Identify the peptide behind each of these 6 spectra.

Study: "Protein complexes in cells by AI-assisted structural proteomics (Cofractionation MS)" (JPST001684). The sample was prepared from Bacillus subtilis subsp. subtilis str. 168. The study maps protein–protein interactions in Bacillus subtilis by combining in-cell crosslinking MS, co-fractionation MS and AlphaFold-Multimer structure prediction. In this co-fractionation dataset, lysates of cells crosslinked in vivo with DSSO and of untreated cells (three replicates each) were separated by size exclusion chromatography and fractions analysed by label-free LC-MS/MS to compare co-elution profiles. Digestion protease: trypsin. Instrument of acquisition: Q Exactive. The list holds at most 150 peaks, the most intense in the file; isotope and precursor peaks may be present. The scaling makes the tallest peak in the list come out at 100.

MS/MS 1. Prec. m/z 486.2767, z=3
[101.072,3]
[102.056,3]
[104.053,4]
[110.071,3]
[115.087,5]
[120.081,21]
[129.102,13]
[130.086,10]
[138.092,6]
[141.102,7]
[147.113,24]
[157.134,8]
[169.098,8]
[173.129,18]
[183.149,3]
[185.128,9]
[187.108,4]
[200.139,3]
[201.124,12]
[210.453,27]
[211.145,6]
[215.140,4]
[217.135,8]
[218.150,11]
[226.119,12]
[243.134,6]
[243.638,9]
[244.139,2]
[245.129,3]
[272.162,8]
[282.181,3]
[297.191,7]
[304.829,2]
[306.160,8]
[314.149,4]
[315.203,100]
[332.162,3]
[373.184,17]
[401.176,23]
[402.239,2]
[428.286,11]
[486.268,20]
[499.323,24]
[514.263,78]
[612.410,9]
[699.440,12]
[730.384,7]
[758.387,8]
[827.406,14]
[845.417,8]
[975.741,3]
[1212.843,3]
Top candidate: DREIPFSLALPAK
Reliability: 99%
Calculated monoisotopic mass: 1455.8086 Da
Error: -0.2 ppm
Protein's organism: Bacillus subtilis
Labelled peaks:
y1	147.113
y2	218.150
y3	315.203
y4	428.286
y5	499.323
y6	612.410
y7	699.440
b3	401.176
b4	514.263
b5 2+	306.160
b6	758.387
b7	845.417
y1-H2O	129.102
y1-NH3	130.086
y2-H2O	200.139
y2-NH3	201.124
y3-H2O	297.191
b7-H2O	827.406
a3	373.184
a4	486.268
a6	730.384
int PA-CO	141.102
int LA-CO	157.134
int PA	169.098
int IP-CO	183.149
int LA	185.128
int IP	211.145
int EI-CO	215.140
int PF-CO	217.135
int EI	243.134
int PF	245.129
int SLA	272.162
int ALP	282.181
int PFS-H2O	314.149
int PFS	332.162
imm E	102.056
imm F	120.081
int EI isotope	244.139

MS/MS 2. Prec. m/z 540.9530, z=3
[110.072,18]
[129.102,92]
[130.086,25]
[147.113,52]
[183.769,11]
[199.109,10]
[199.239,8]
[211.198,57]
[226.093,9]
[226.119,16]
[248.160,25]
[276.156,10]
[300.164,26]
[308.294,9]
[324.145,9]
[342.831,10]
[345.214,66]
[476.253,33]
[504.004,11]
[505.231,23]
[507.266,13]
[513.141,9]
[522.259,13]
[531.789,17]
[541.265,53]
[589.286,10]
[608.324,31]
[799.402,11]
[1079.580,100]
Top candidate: KADRHPQSEQVPTK
Reliability: 90%
Calculated monoisotopic mass: 1619.8380 Da
Error: -0.5 ppm
Protein's organism: Bacillus subtilis
Labelled peaks:
y1	147.113
y2	248.160
y3	345.214
y9 2+	507.266
b5	608.324
b10 2+	589.286
y1-H2O	129.102
y1-NH3	130.086
imm H	110.072

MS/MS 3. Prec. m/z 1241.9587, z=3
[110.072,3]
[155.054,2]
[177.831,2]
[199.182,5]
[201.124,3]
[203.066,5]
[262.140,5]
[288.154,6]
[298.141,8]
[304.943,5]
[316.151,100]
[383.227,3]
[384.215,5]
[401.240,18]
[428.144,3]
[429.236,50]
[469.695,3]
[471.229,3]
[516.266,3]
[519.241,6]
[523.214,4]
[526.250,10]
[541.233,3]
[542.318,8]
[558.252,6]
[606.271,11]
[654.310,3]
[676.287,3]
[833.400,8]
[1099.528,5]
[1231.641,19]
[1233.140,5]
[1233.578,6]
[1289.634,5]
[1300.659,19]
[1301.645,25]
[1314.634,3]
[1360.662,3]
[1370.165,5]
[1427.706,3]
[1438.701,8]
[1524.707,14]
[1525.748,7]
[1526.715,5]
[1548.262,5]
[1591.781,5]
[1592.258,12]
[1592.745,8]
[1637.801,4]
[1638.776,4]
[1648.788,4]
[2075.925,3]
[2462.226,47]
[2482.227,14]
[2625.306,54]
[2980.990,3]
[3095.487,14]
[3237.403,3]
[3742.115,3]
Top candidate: SDLIISGGENIYPAEVESVLLSHPAVAEAGVSGAEDK
Reliability: 90%
Calculated monoisotopic mass: 3722.8527 Da
Error: +0.4 ppm
Protein's organism: Bacillus subtilis
Labelled peaks:
y2	262.140
y5	519.241
y6	606.271
y9	833.400
y17	1637.801
y25	2462.226
y26	2625.306
y31	3095.487
y31 2+	1548.262
y32 2+	1591.781
b2	203.066
b3	316.151
b4	429.236
b5	542.318
b3-H2O	298.141
a3	288.154
a4	401.240
int IS	201.124
int PAEVE	526.250
imm H	110.072

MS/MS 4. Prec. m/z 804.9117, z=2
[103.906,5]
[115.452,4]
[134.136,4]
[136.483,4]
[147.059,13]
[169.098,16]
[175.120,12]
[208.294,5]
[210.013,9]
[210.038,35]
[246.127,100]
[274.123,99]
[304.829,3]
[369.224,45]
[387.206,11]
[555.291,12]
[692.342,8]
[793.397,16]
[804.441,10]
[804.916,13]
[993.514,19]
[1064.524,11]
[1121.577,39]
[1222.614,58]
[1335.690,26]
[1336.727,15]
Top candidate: C[+71.0371]VITGATVTHGEPPR
Reliability: 90%
Protein's organism: Bacillus subtilis
Labelled peaks:
y1	175.120
y3	369.224
y5	555.291
y6	692.342
y7	793.397
y9	993.514
y11	1121.577
y12	1222.614
y13	1335.690
b2	274.123
b3	387.206
a1	147.059
a2	246.127
parent 2+	804.916

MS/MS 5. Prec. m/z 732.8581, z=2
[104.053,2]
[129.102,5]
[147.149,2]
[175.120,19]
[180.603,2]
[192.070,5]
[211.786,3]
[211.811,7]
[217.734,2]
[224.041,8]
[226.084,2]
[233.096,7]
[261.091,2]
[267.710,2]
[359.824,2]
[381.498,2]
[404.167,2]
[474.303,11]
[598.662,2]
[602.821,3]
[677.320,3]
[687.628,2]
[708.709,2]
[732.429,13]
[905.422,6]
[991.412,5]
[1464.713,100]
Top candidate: MESGESVRDSVIR
Reliability: 90%
Calculated monoisotopic mass: 1463.7038 Da
Error: -1.5 ppm
Protein's organism: Bacillus subtilis
Labelled peaks:
y1	175.120
y4	474.303
y11 2+	602.821
b2	261.091
b9	991.412
a2	233.096
parent	1464.713
imm M	104.053

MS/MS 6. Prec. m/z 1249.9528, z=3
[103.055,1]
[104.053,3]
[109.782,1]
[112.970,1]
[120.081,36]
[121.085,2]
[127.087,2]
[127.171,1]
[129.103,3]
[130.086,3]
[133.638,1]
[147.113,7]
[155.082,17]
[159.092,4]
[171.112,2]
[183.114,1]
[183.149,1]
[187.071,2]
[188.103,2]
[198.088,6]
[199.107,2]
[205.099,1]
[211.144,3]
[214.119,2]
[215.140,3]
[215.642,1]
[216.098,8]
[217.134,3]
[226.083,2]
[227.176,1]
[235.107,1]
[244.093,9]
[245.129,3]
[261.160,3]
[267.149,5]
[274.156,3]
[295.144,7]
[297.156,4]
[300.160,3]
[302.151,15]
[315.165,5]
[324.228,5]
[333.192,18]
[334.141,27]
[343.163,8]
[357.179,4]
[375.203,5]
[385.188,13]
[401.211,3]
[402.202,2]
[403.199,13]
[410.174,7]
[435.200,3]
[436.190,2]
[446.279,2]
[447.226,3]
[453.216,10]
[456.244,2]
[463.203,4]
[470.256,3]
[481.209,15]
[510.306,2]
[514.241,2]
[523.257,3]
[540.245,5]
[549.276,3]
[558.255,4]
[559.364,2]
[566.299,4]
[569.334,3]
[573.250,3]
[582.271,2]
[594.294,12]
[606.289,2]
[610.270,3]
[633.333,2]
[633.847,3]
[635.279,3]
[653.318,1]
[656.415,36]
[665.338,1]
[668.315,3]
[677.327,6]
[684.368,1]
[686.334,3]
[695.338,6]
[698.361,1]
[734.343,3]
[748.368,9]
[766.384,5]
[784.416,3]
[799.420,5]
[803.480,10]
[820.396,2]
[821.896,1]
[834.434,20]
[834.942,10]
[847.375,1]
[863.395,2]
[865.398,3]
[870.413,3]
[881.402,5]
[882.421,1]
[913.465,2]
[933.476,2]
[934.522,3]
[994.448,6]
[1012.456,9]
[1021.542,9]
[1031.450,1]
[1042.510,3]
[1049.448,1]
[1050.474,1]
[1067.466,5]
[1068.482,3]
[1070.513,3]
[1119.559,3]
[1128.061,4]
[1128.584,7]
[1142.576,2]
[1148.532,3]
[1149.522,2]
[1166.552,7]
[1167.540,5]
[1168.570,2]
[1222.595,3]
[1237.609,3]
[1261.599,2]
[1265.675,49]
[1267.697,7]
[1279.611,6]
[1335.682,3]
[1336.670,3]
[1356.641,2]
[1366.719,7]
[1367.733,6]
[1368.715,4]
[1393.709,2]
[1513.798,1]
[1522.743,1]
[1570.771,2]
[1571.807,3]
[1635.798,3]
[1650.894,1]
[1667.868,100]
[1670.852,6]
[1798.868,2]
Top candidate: ADFFLTADGEVLINEVNTMPGFTPFSMFPLLWK
Reliability: 99%
Calculated monoisotopic mass: 3746.8405 Da
Error: -1.0 ppm
Labelled peaks:
y1	147.113
y2	333.192
y3	446.279
y4	559.364
y5	656.415
y6	803.480
y7	934.522
y8	1021.542
y10	1265.675
y10 2+	633.333
y11	1366.719
y12	1513.798
y14	1667.868
y14 2+	834.434
b2	187.071
b3	334.141
b4	481.209
b5	594.294
b6	695.338
b7	766.384
b8	881.402
b10	1067.466
b11	1166.552
b12	1279.611
b15	1635.798
y1-H2O	129.103
y1-NH3	130.086
b4-H2O	463.203
b6-H2O	677.327
b7-H2O	748.368
b8-H2O	863.395
b10-H2O	1049.448
b11-H2O	1148.532
b12-H2O	1261.599
a4	453.216
a5	566.299
int PG-CO	127.087
int PG	155.082
int TP-CO	171.112
int PL-CO	183.149
int NT-CO	188.103
int NT-H2O	198.088
int TP	199.107
int GF	205.099
int PL	211.144
int VN	214.119
int LT	215.140
int NT	216.098
int PF-CO	217.134
int NE-H2O	226.083
int LI	227.176
int FS	235.107
int NE	244.093
int PF	245.129
int FL	261.160
int FF-CO	267.149
int FF	295.144
int VNT-H2O	297.156
int PGF	302.151
int VNT	315.165
int PLL	324.228
int NEV	343.163
int INE	357.179
int PGFT	403.199
int DFF	410.174
int INEV	456.244
int PLLW	510.306
int DFFL	523.257
int PFSMF	610.270
imm M	104.053
imm F	120.081
imm W	159.092
imm F isotope	121.085
y14 2+ isotope	834.942
y11 isotope	1367.733